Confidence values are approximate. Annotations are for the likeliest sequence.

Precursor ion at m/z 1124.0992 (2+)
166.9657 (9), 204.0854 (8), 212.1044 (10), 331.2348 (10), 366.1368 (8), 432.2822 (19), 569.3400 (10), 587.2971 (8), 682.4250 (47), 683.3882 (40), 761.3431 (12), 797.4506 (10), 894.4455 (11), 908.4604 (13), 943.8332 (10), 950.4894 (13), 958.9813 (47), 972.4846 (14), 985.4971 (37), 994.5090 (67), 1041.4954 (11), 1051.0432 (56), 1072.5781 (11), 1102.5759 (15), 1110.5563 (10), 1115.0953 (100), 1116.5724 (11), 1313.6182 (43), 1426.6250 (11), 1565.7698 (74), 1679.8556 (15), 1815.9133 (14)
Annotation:
1115.0953	p-H2O++
1565.7698	b15+
994.5090	b19++
1051.0432	b20++
682.4250	y6+
958.9813	b18++
683.3882	b7+
985.4971	b19-H2O++
432.2822	y4+
1679.8556	y15+
1815.9133	b17+
908.4604	b17++
1072.5781	y10+
569.3400	y5+
331.2348	y3+
797.4506	y7+
Peptide: GAAVRLDFLTMSSTDLHTALK
Certainty: 0.99
Monoisotopic mass: 2246.1729 Da | Precursor mass error: +4.9 ppm | Explained intensity: 74% | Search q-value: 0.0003 | From protein: UDP-glucuronosyltransferase (Ugt2b34, Q8K154) | Species: Mus musculus | Measured neutral mass: 2246.184 Da | Order taken from the database: G1-L6, F8-M11, S12-T14

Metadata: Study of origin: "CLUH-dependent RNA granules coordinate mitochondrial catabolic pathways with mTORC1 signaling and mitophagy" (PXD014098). Species of origin: Mus musculus. The peptides come from proteins digested with trypsin. Peptides were fragmented with HCD and the spectra were recorded on Q Exactive.